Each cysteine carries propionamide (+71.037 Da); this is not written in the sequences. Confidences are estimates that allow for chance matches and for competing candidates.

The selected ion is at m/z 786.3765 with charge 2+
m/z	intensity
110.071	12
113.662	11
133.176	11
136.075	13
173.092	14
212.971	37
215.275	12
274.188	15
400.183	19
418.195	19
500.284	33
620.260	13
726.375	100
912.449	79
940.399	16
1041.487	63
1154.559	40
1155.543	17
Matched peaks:
b2	173.092
y2	274.188
b5-H2O	400.183
b5	418.195
y4	500.284
y6	726.375
y8	912.449
y9	1041.487
y10	1154.559
Putative peptide: ATSSALEGEPEPQ[+0.9840]VR
Confidence: 98%
Molecular formula: C65H106N18O27
Error: -5.7 ppm
Matched intensity: 73%
Backbone bonds with an ion: 7 of 14
Species: Bos taurus
Observed mass: 1570.738 Da
Stretches of unproven order: A1-T2, S3-A5, G8-E9, P10-E11, P12-Q13, V14-R15

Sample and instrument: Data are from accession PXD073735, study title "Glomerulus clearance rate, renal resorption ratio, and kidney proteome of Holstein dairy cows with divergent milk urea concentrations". The sample was prepared from Bos taurus. Sample details: strain: German Holstein; material: kidney cortex and medulla; medium: total mixed ration, 15% crude protein. Proteins were digested with trypsin. Mass spectrometer used: Q Exactive HF.